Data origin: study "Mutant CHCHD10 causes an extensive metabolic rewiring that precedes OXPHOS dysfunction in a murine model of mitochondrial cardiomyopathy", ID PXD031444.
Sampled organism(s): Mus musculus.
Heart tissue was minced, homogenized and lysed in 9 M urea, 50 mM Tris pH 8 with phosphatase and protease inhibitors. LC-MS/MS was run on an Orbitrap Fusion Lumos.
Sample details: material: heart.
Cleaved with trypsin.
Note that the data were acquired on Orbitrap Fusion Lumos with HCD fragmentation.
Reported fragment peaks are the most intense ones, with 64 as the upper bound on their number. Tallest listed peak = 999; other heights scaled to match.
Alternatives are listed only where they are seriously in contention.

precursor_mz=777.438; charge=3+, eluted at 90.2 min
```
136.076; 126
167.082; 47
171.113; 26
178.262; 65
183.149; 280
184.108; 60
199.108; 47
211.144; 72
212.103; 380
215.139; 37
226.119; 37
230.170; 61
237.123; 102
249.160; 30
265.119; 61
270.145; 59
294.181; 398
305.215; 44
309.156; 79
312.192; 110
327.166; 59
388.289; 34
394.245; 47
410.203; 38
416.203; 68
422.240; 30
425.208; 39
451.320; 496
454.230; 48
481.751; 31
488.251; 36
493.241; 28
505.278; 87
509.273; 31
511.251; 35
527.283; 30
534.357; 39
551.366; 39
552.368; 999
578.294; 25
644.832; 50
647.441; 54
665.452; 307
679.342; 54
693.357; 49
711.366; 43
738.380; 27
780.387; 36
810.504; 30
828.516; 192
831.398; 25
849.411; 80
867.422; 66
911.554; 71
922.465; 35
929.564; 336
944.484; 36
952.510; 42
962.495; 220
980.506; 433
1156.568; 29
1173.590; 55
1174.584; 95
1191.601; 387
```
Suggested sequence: TPAPSPQTSLPNPITYLTK[TMTpro] 99%
Modifications: a TMTpro tag on K19
Bond coverage: 13 of 18
Neutral mass: 2329.292 Da
Stretches of unproven order: T1-P2, P4-S5, P6-Q7, P11-N12, P13-I14
Assigned peaks:
* 136.076 = Y immonium
* 171.113 = a2+
* 183.149 = LP-CO internal
* 184.108 = PN-CO internal
* 199.108 = b2+
* 211.144 = LP internal
* 212.103 = PN internal
* 215.139 = IT internal
* 226.119 = PQ internal
* 237.123 = TY-CO internal
* 265.119 = TY internal
* 270.145 = b3+
* 294.181 = PIT-H2O internal
* 305.215 = tag ion
* 309.156 = PNP internal
* 312.192 = PIT internal
* 327.166 = PQT internal
* 410.203 = PSPQ internal
* 422.240 = LPNP internal
* 451.320 = y1+
* 454.230 = b5+
* 511.251 = PSPQT internal
* 527.283 = PQTSL internal
* 534.357 = y2-H2O+
* 552.368 = y2+
* 578.294 = PAPSPQ internal
* 647.441 = y3-H2O+
* 665.452 = y3+
* 679.342 = b7+
* 780.387 = b8+
* 810.504 = y4-H2O+
* 828.516 = y4+
* 849.411 = b9-H2O+
* 867.422 = b9+
* 911.554 = y5-H2O+
* 929.564 = y5+
* 952.510 = a10+
* 962.495 = b10-H2O+
* 980.506 = b10+
* 1173.590 = b12-H2O+
* 1174.584 = b12-NH3+
* 1191.601 = b12+